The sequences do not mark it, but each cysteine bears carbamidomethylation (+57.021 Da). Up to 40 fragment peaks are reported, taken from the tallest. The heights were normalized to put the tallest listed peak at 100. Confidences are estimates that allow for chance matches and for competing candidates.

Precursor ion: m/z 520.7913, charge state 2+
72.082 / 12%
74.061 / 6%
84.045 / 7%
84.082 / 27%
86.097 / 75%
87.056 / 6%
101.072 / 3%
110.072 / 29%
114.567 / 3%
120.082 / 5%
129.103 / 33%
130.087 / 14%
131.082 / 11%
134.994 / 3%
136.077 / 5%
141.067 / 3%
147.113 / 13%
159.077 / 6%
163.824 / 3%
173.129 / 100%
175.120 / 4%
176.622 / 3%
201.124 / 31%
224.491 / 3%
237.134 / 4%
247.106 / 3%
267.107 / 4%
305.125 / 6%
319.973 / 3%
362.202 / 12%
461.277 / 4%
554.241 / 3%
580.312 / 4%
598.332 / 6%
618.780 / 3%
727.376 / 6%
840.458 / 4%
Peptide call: SLLEHVTNK (prob. 99%)
Elemental formula: C45H77N13O15 | Share of listed intensity explained: 84% | Bonds covered: 6 of 8 | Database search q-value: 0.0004 | Protein match: Trehalose-6-phosphate phosphatase (SMACR_07606, A0A8S9A197) | Protein positions: 669-677 | Taxon: Sordaria macrospora | Observed mass: 1039.568 Da | Order not fixed by the main ion series: S1-L2, T7-N8
Fragment ions: 147.113: y1, 362.202: y3, 461.277: y4, 598.332: y5, 727.376: y6, 840.458: y7, 201.124: b2, 580.312: b5, 129.103: y1-H2O, 130.087: y1-NH3, 173.129: a2, 237.134: int. HV, 72.082: immonium V, 74.061: immonium T, 84.045: immonium E-H2O, 84.082: immonium K-NH3, 86.097: immonium L/I, 87.056: immonium N, 110.072: immonium H

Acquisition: Material from Sordaria macrospora was analysed. Sample details: material: mycelium, biotin affinity-enriched proteins; medium: Biomalt maize medium. The protease used was trypsin. Note that the instrument was Q Exactive HF. The software merged each recognised isotope cluster into one peak at charge 1.